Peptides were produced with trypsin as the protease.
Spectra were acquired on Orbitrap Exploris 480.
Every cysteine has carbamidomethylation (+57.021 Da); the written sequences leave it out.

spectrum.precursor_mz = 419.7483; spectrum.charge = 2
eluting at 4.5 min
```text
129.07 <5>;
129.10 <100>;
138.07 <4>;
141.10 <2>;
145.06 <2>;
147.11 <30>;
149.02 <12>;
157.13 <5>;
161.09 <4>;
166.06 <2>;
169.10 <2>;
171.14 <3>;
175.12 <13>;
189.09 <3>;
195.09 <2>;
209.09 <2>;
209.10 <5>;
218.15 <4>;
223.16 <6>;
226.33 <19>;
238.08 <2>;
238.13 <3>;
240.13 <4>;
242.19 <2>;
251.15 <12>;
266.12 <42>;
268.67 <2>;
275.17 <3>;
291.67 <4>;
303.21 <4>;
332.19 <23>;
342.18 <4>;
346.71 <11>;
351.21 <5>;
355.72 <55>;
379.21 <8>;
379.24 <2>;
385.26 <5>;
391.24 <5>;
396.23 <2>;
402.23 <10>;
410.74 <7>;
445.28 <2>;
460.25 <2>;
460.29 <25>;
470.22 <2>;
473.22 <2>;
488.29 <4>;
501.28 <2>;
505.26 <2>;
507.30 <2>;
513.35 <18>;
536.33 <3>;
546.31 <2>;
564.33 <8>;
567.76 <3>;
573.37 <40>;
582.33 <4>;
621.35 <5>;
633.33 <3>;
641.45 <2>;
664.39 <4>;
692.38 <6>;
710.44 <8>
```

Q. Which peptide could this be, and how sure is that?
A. GAHLKGGAK
Est. probability: 99%
Other candidates: none close

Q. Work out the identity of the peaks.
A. b_2 = 129.07; y_1-H2O = 129.10; y_1 = 147.11; AH internal = 209.10; y_2 = 218.15; HL-CO internal = 223.16; a_3 = 238.13; LK internal = 242.19; HL internal = 251.15; b_3 = 266.12; y_3 = 275.17; y_4 = 332.19; a_4 = 351.21; y_7++ = 355.72; b_4 = 379.21; y_8++ = 391.24; parent-H2O++ = 410.74; y_5 = 460.29; b_5 = 507.30; a_6 = 536.33; b_6 = 564.33; y_6 = 573.37; b_7 = 621.35; a_8 = 664.39; b_8 = 692.38

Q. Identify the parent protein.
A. Glyceraldehyde-3-phosphate dehydrogenase (Gapdh, P04797), residues 107 to 115 (shared; other genes: 8).

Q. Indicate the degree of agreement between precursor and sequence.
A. Calculated m/z 419.7483 implies an error of 0.0 ppm.